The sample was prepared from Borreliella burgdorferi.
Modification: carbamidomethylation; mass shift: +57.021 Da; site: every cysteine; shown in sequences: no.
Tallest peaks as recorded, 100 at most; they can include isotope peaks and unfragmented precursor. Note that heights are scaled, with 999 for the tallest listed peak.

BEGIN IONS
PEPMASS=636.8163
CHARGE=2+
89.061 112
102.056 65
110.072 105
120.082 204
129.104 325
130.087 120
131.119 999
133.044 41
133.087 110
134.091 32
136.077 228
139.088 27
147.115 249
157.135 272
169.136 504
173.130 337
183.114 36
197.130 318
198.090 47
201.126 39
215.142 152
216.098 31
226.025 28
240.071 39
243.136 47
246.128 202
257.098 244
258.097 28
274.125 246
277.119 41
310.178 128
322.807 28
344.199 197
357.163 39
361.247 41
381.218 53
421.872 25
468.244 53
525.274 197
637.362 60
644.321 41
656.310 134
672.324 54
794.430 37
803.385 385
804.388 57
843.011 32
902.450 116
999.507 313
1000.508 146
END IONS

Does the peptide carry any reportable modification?
Negative.

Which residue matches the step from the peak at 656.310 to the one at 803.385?
The distance between the peaks is 147.075, which fits the residue mass of phenylalanine (F), 147.068.

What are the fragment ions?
[(147.115, "y1"), (310.178, "y2"), (381.218, "y3"), (468.244, "y4"), (525.274, "y5"), (656.310, "y6"), (803.385, "y7"), (902.450, "y8"), (999.507, "y9"), (274.125, "b2"), (129.104, "y1-18"), (130.087, "y1-17"), (246.128, "a2"), (198.090, "int GSA-18"), (216.098, "int GSA"), (344.199, "int PVF"), (357.163, "int CPV"), (120.082, "imm. F"), (133.044, "imm. C(cam)"), (136.077, "imm. Y"), (804.388, "y7 isotope"), (1000.508, "y9 isotope")]

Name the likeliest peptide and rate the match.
{"LCPVFMGSAYK": "99%"}

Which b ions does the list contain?
b2.

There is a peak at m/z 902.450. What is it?
The peak at m/z 902.450 comes from y8, that is, the last 8 residues (VFMGSAYK), charge 1+.

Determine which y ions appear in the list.
y1, y2, y3, y4, y5, y6, y7, y8 and y9.